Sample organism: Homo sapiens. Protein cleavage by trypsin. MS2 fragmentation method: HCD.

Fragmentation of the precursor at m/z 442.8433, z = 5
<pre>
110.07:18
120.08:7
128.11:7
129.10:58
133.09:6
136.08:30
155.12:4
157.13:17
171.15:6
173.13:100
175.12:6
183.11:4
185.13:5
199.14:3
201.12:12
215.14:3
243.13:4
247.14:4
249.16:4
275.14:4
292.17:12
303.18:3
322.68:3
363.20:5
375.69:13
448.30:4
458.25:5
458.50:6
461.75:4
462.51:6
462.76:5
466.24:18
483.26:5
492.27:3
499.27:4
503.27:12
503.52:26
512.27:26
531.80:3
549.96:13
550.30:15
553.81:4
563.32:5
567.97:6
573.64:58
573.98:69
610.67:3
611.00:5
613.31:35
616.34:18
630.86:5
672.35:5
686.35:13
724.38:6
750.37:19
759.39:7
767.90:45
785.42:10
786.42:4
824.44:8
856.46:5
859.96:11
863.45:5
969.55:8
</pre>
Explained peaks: y(1) +R = 175.12 | y(2) +Q = 303.18 | y(3) +Y = 466.24 | y(4) +F = 613.31 | y(5) +H = 750.37 | y(5)²⁺ = 375.69 | y(6) +L = 863.45 | y(11)²⁺ = 724.38 | y(11)³⁺ = 483.26 | y(12)²⁺ +S = 767.90 | y(12)³⁺ = 512.27 | y(13)²⁺ +I = 824.44 | y(13)³⁺ = 549.96 | y(14)²⁺ +A = 859.96 | y(14)³⁺ = 573.64 | y(15)³⁺ +K = 616.34 | b(2) +SI = 201.12 | b(5) +YKA = 563.32 | y(12)-NH3²⁺ = 759.39 | b(2)-H2O = 183.11 | a(2) = 173.13 | AI-CO internal = 157.13 | AI internal = 185.13 | YK internal = 292.17 | YKA internal = 363.20 | imm. H = 110.07 | imm. F = 120.08 | imm. Y = 136.08 | y(13)³⁺ M+1 = 550.30 | y(14)³⁺ M+1 = 573.98
Possible identities:
  SIYKAISSNRQVLHFYQR (0.99)
Molecular formula: C100H156N30O27 | Mass error: +2.0 ppm | Explained intensity: 70% | Backbone bonds with an ion: 12 of 17 | Species: Homo sapiens | Neutral mass: 2209.180 Da | Stretches of unproven order: S1-I2, S8-V12